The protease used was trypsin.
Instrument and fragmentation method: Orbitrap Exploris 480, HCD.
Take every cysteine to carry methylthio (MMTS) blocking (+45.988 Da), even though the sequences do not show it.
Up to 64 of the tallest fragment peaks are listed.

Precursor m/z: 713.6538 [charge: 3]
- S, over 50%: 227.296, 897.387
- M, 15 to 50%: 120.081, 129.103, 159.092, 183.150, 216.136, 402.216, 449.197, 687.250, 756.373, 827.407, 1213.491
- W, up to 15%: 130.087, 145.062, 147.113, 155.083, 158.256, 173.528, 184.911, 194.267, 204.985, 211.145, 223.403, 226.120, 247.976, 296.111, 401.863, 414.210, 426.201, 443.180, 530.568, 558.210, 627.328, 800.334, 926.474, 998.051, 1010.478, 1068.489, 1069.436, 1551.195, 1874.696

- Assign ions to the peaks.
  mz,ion
147.113,y1
296.111,y2
443.180,y3
558.210,y4
687.250,y5
800.334,y6
897.387,y7
449.197,y7++
1069.436,y9
1213.491,y11
216.136,b2
402.216,b3
627.328,b6
756.373,b7
827.407,b8
414.210,b8++
926.474,b9
129.103,y1-H2O
130.087,y1-NH3
145.062,int(GS)
155.083,int(PG)
183.150,int(PL-CO)
211.145,int(PL)
226.120,int(PGA)
426.201,int(PGAEA)
120.081,imm. F
159.092,imm. W

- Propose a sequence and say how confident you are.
  SKWPGAEAVGSGDPLEDFCK
Estimated probability: 99%

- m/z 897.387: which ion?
  m/z 897.387 is due to y7, that is, the last 7 residues (PLEDFCK), charge 1+.

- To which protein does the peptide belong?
  Glyceraldehyde-3-phosphate dehydrogenase GAPB, chloroplastic (GAPB, P25857), residues 416 to 435; the same sequence is also encoded elsewhere (other genes: 2).

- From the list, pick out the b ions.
  b2, b3, b6, b7, b8 and b9.

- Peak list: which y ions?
  y1, y2, y3, y4, y5, y6, y7, y9 and y11.